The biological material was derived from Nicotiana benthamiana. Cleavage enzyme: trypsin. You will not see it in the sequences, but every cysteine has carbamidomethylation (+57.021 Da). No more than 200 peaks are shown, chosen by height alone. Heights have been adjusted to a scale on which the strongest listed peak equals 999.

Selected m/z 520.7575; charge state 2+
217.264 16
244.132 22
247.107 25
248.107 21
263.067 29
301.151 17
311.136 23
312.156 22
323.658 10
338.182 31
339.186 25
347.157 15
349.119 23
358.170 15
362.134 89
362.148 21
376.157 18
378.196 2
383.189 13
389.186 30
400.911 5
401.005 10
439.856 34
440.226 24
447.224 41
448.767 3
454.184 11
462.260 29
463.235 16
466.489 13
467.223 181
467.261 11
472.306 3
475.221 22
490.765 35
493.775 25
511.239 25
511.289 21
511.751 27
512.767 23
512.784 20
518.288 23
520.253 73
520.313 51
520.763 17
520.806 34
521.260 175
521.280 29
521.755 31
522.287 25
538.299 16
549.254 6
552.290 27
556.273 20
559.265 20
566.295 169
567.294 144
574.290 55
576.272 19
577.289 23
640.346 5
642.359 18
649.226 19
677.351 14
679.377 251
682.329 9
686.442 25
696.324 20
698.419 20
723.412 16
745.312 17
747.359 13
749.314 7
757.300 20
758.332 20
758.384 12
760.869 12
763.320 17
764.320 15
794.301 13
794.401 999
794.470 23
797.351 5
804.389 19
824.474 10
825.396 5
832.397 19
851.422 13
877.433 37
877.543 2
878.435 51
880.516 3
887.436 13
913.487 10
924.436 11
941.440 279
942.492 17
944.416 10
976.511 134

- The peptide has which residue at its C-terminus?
  That is arginine (R).

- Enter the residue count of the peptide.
  Peptide length = 8 residues.

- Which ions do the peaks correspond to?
  m/z 338.182: y2
m/z 467.223: y3
m/z 566.295: y4
m/z 679.377: y5
m/z 794.401: y6
m/z 941.440: y7
m/z 247.107: b2
m/z 362.134: b3
m/z 475.221: b4
m/z 574.290: b5
m/z 389.186: y6-NH3²⁺
m/z 556.273: b5-H2O
m/z 447.224: a4
m/z 511.751: parent-H2O²⁺
m/z 263.067: M[+15.9949]D internal

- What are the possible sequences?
  VM[+15.9949]DLVEYR (secure, 99%)

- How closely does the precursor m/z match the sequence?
  Taking 520.7577 as the calculated m/z, the error equals -0.4 ppm.

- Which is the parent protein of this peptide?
  Nucleolar protein 56 (LOC104218488, A0A1U7VZ57, Nicotiana sylvestris), residues 274 to 281 (other genes whose proteins hold it: 5).

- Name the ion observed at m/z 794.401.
  m/z: 794.401 | Ion: y6 | Description: the last 6 residues (DLVEYR), charge 1+

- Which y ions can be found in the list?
  y2, y3, y4, y5, y6 and y7.